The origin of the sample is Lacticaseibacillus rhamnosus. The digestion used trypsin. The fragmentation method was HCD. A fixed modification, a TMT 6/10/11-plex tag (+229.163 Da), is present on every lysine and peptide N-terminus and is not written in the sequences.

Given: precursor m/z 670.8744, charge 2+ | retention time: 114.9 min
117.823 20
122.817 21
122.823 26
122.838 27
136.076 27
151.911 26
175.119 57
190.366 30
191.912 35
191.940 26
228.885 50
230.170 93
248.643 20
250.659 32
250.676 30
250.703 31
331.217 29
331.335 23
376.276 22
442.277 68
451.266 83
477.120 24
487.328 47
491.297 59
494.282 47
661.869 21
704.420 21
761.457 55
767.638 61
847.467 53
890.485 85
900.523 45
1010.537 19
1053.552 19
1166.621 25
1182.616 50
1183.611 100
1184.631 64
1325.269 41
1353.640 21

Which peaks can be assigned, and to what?
ion	m/z
y1	175.12
y3	451.27
y7	847.47
y8	1010.54
b1	331.22
b2	494.28
b4	704.42
b6	890.49
b7	1053.55
b8	1166.62
precursor-H2O++	661.87
immonium Y	136.08
whole tag	230.17

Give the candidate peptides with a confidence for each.
1) TYPLADYLR (high, 99%)

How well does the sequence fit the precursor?
The theoretical m/z is 670.8742, which gives an error of +0.3 ppm.

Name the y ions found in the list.
y1, y3, y7 and y8.

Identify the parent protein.
Class I SAM-dependent methyltransferase (CYJ91_00815, A0AAP8LWK3), residues 202 to 210 (shared; other genes: 3).